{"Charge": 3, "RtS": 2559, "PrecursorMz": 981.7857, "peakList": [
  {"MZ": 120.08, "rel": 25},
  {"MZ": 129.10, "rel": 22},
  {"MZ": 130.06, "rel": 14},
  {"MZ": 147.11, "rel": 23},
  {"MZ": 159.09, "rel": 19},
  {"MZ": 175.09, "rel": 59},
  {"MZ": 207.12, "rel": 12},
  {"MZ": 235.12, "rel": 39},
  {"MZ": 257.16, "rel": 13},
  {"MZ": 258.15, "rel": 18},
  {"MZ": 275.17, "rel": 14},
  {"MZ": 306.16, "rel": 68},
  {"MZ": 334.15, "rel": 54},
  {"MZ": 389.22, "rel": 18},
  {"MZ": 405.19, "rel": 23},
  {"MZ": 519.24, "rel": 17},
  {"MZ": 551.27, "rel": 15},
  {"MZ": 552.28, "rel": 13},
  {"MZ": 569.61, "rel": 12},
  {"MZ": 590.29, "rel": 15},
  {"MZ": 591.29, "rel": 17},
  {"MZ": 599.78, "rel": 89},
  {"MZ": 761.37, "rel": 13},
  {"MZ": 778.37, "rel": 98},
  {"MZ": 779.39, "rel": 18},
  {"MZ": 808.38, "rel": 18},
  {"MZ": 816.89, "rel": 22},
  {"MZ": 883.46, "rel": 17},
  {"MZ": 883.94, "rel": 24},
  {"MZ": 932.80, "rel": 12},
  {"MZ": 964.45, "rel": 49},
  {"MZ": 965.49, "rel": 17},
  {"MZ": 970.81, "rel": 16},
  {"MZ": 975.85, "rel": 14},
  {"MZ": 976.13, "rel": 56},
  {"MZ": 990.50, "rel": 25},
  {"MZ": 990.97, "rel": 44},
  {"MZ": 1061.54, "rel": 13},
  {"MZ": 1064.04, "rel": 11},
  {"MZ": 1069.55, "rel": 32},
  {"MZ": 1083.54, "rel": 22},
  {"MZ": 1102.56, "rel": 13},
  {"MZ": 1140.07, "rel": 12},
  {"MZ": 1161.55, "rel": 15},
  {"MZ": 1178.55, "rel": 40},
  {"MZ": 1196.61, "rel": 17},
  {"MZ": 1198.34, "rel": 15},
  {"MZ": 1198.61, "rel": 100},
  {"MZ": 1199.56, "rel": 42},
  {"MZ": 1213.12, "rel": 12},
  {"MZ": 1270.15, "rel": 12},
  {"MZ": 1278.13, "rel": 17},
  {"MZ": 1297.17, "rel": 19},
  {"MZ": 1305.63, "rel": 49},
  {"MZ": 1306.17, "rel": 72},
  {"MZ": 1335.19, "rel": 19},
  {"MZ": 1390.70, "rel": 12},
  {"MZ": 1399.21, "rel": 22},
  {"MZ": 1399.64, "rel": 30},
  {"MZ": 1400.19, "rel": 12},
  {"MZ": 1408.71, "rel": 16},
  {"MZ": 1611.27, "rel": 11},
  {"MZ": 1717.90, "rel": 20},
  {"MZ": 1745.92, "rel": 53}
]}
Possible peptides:
1. FWANFARNGNPNGEGLPHWPEYNQK | 90%
Mods: none; Calculated mass: 2942.3637 Da; Share of listed intensity explained: 41%; Bond coverage: 12 of 24; Protein's organism: Homo sapiens; Observed mass: 2942.335 Da; Order not fixed by the main ion series: F1-W2, F5-N10, P11-L16, P20-E21
Ions assigned: 778.37 (y6), 599.78 (y9++), 306.16 (a2), 976.13 (p-NH3+++), 334.15 (b2), 1305.63 (y23++), 964.45 (y7), 1178.55 (b10), 120.08 (immonium F), 147.11 (y1), 405.19 (b3), 129.10 (y1-H2O), 159.09 (immonium W), 258.15 (y2-NH3), 389.22 (y3), 519.24 (b4), 551.27 (y8++), 275.17 (y2), 257.16 (y2-H2O), 552.28 (y4)

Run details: Taxon: Homo sapiens. The digest was prepared with trypsin. The technique used to fragment the peptides was HCD.